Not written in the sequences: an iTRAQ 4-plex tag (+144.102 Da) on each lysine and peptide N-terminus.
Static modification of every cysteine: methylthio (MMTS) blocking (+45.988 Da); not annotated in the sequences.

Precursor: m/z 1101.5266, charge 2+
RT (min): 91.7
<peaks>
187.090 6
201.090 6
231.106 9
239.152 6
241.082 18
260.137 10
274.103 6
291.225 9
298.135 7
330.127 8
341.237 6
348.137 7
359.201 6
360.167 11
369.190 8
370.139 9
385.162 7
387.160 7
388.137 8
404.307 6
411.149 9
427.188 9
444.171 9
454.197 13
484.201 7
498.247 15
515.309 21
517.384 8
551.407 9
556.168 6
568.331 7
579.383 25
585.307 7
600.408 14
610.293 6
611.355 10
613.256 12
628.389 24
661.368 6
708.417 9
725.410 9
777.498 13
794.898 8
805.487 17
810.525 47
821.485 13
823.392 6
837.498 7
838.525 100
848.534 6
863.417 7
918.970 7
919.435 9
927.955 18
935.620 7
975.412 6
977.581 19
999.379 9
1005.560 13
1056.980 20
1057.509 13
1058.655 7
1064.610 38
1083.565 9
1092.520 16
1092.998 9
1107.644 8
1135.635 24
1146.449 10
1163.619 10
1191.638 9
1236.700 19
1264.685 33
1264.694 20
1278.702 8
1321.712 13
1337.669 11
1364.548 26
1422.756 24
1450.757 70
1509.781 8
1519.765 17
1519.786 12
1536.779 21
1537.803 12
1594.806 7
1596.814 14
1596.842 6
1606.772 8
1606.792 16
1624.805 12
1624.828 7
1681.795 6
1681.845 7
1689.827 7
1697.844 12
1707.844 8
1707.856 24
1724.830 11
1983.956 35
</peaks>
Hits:
#1 DVRLPLPEAEGESSTEEEA - secure, 99%
Mods: only the fixed ones
Share of listed intensity explained: 49%
Protein: RNA-binding protein Hfq (hfq, A0A2W1KGE5)
Taxon: Acidithiobacillus ferrooxidans
Order not shown by the fragments: P5-L6, P7-E8, T15-E16, E18-A19
Fragment matches: 201.090 y2-H2O, 260.137 b1, 274.103 int GES, 330.127 y3-H2O, 348.137 y3, 359.201 b2, 484.201 int PEAEG, 515.309 b3, 568.331 b9^2, 611.355 b4-NH3, 628.389 b4, 661.368 b11^2, 708.417 b5-NH3, 810.525 a6, 821.485 b6-NH3, 838.525 b6, 918.970 b16-H2O^2, 919.435 b16-NH3^2, 927.955 b16^2, 1064.610 b8, 1092.520 parent-H2O^2, 1092.998 parent-NH3^2, 1236.700 a10, 1264.694 b10, 1321.712 b11, 1364.548 y13, 1422.756 a12, 1450.757 b12, 1519.786 b13-H2O, 1537.803 b13, 1606.792 b14-H2O, 1624.828 b14, 1707.856 b15-H2O, 1983.956 b17

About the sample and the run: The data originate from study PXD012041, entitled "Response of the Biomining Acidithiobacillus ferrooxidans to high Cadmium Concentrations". Sample source (organism): Acidithiobacillus ferrooxidans ATCC 53993. Recorded for this sample: strain: ATCC 53993; material: cells; itraq mix: control (114), adapted to 100 mM CdSO4 (115), 60 min shock in 75 mM CdSO4 (116). Proteolysis: trypsin. Spectra from TripleTOF 5600.